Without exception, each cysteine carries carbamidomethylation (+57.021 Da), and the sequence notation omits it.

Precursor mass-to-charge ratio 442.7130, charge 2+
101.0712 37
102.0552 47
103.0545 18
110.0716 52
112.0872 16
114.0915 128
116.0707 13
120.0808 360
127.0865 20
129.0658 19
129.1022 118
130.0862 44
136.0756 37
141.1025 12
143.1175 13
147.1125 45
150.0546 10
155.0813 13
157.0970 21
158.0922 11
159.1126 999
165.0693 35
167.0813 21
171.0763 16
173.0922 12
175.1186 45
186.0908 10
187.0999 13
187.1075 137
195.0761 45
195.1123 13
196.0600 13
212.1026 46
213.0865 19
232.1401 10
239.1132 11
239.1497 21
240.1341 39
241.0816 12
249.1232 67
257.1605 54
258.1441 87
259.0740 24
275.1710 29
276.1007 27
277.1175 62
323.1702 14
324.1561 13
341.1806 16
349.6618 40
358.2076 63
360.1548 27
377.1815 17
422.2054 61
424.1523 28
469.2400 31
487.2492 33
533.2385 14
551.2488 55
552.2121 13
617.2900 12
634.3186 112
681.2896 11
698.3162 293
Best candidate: SVFEM(ox)QK
Chance of being right: 99%
PTMs: oxidation on M5 | Chemical formula: C38H61N9O13S | Share of listed intensity explained: 76% | Bonds covered: 5 of 6 | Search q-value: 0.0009 | Residues the ladder does not order: S1-V2
Marked peaks: 101.0712 imm Q; 102.0552 imm E; 120.0808 imm F; 129.1022 y1-H2O; 130.0862 y1-NH3; 147.1125 y1; 159.1126 a2; 187.1075 b2; 249.1232 FE-CO internal; 257.1605 y2-H2O; 258.1441 y2-NH3; 275.1710 y2; 276.1007 M(ox)Q internal; 277.1175 FE internal; 349.6618 y5++; 358.2076 y3-CH4SO; 422.2054 y3; 424.1523 FEM(ox) internal; 487.2492 y4-CH4SO; 533.2385 y4-H2O; 551.2488 y4; 552.2121 FEM(ox)Q internal; 634.3186 y5-CH4SO; 681.2896 y5-NH3; 698.3162 y5

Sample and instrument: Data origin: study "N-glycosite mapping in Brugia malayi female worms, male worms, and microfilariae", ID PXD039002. Sample source (organism): Brugia malayi. Sample conditions: material: whole worms; time: adult male; treatment: PNGase F deglycosylation in 18O water; extract: total tryptic peptides (no enrichment). Digestion of the proteins employed trypsin. Measured on Q Exactive.